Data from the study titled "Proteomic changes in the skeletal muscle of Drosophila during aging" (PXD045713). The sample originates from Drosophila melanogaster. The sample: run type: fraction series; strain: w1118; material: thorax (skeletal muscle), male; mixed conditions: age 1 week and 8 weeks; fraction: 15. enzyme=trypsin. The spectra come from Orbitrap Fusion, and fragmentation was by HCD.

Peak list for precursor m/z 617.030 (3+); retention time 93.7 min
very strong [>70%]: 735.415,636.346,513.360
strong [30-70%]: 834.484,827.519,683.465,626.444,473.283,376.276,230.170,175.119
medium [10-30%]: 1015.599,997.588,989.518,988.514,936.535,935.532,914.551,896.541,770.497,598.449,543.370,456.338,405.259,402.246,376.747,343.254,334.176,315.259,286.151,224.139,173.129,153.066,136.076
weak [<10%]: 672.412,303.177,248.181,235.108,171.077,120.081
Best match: (tmt)-ILGIGSGSTVVYAVQR - almost certain, 99%
PTMs: a TMT 6/10/11-plex tag on the N-terminus
Formula: C80[13C]4H142N21[15N]O24
Matched intensity: 82%
Bond coverage: 15 of 15
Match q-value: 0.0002
Peak annotations:
735.415	y6
636.346	y5
513.360	b3
626.444	b4
230.170	whole tag
683.465	b5
473.283	y4
834.484	y7
827.519	b7
175.119	y1
997.588	b9-H2O
343.254	b1
456.338	b2
770.497	b6
402.246	y3
136.076	imm Y
286.151	y2-NH3
896.541	b8-H2O
1015.599	b9
315.259	a1
334.176	int. VYA
936.535	y8 13C
935.532	y8
914.551	b8
598.449	a4
303.177	y2
235.108	int. YA